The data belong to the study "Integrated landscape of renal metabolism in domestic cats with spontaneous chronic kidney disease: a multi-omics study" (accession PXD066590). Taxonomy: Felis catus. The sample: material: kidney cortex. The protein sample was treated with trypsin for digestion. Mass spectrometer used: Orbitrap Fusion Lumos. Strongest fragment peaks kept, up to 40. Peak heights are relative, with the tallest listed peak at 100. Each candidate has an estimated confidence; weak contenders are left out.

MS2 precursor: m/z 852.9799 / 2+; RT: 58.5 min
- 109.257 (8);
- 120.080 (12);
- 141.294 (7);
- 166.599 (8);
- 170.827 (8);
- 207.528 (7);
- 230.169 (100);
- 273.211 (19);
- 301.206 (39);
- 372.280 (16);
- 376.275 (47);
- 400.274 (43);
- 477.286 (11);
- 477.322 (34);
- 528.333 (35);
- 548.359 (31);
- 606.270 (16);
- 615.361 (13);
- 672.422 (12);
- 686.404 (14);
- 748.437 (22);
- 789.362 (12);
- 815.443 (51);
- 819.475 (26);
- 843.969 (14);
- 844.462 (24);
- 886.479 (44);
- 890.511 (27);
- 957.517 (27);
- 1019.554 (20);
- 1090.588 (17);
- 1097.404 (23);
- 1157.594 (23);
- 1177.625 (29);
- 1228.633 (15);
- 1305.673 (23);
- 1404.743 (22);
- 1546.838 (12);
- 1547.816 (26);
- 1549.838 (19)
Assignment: [+229.1629]-AVQSAEAAAEATK[+229.1629] [0.99]
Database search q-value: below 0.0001
Observed mass: 1703.945 Da
Residues the ladder does not order: A9-E10
Labelled peaks:
- 109.257 (8) = ?;
- 120.080 (12) = ?;
- 141.294 (7) = ?;
- 166.599 (8) = ?;
- 170.827 (8) = ?;
- 207.528 (7) = ?;
- 230.169 (100) = cleaved tag;
- 273.211 (19) = a1+;
- 301.206 (39) = b1+;
- 372.280 (16) = a2+;
- 376.275 (47) = y1+;
- 400.274 (43) = b2+;
- 477.286 (11) = ?;
- 477.322 (34) = y2+;
- 528.333 (35) = b3+;
- 548.359 (31) = y3+;
- 606.270 (16) = ?;
- 615.361 (13) = b4+;
- 672.422 (12) = ?;
- 686.404 (14) = b5+;
- 748.437 (22) = y5+;
- 789.362 (12) = ?;
- 815.443 (51) = b6+;
- 819.475 (26) = y6+;
- 843.969 (14) = precursor-H2O++;
- 844.462 (24) = precursor-NH3++;
- 886.479 (44) = b7+;
- 890.511 (27) = y7+;
- 957.517 (27) = b8+;
- 1019.554 (20) = y8+;
- 1090.588 (17) = y9+;
- 1097.404 (23) = ?;
- 1157.594 (23) = b10+;
- 1177.625 (29) = y10+;
- 1228.633 (15) = b11+;
- 1305.673 (23) = y11+;
- 1404.743 (22) = y12+;
- 1546.838 (12) = ?;
- 1547.816 (26) = ?;
- 1549.838 (19) = ?